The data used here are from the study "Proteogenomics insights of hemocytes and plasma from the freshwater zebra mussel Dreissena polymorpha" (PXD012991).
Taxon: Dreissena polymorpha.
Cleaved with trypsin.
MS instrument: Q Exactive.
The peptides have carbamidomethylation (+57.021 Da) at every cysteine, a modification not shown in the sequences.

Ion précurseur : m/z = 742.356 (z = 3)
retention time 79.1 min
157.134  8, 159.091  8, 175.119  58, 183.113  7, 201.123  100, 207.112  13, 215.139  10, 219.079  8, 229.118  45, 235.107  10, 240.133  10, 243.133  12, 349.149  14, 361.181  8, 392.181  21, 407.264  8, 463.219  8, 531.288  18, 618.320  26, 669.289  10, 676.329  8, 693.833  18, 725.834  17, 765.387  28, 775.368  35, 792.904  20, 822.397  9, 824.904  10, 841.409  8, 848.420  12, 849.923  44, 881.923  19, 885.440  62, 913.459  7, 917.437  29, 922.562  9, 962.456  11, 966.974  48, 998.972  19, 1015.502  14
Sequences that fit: no confident match